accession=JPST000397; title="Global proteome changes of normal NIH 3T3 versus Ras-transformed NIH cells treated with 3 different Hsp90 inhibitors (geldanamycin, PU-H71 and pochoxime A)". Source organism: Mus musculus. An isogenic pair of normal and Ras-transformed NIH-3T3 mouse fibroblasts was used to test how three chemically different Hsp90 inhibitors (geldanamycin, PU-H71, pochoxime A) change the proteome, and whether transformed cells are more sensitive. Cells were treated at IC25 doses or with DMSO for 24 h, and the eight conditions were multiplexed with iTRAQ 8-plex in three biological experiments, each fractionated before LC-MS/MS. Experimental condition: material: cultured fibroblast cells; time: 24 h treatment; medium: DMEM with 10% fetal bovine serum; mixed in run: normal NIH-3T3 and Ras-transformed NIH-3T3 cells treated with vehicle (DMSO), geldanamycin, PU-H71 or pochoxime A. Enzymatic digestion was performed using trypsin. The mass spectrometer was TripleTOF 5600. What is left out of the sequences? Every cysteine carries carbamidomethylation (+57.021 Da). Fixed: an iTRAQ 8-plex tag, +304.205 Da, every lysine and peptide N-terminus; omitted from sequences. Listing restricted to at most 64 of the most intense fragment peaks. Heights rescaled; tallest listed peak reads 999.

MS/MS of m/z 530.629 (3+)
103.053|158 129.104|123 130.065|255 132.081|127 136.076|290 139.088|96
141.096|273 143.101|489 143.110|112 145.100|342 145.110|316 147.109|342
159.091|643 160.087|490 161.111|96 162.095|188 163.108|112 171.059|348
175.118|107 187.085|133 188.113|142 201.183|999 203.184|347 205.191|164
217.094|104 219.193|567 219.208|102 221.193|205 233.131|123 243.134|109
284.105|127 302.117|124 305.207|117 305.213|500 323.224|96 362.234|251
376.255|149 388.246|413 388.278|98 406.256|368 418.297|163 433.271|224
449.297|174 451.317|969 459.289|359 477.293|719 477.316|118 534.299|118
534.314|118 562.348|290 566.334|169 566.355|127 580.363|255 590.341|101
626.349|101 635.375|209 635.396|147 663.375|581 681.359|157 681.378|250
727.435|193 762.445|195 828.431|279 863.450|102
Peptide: TAWVFDDK (confident)
Bonds covered: 7 of 7 | Protein: Eukaryotic translation initiation factor 2 subunit 1 (Eif2s1, Q6ZWX6) | Location: 134-141 | Species: Mus musculus | Order not fixed by the main ion series: none
Explained peaks:
451.317  y1
566.355  y2
681.378  y3
828.431  y4
406.256  b1
477.293  b2
663.375  b3
762.445  b4
459.289  b2-H2O
449.297  a2
635.375  a3
159.091  W immonium
305.213  cleaved tag